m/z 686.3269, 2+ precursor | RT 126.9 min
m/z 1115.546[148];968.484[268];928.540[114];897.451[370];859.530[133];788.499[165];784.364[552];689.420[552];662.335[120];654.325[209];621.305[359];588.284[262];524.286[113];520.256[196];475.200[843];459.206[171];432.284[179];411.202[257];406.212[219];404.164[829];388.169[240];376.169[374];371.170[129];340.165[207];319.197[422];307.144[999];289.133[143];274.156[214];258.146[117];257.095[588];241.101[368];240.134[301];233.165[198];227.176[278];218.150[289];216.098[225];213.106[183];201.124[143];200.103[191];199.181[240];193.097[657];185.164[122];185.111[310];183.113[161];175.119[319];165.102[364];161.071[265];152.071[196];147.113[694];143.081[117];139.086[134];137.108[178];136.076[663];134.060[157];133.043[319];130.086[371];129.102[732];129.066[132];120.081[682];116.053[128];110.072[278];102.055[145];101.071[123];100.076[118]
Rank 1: [Formyl]-PMFAIYTNVC[Carbamidomethyl]K (confidence 90%)
Modifications: formylation on the N-terminus and carbamidomethylation on C10
Matched intensity: 51%
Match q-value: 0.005
Fragment ions: imm. F = 120.081; y1-H2O = 129.102; y1-NH3 = 130.086; imm. C(cam) = 133.043; imm. Y = 136.076; y1 = 147.113; internal TN = 216.098; b2 = 257.095; y2-H2O = 289.133; y2 = 307.144; a3 = 376.169; b3 = 404.164; y3 = 406.212; b4 = 475.200; y4 = 520.256; b5 = 588.284; y5 = 621.305; y6 = 784.364; y7 = 897.451; y8 = 968.484; y9 = 1115.546

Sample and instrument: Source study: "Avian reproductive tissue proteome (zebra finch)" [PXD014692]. Species: Taeniopygia guttata. Recorded for this sample: run type: fraction series; extract: RIPA buffer protein extract, SDS-PAGE in-gel tryptic digest. Proteolysis was carried out with trypsin. The measurements used Q Exactive as the mass spectrometer and HCD for fragmentation.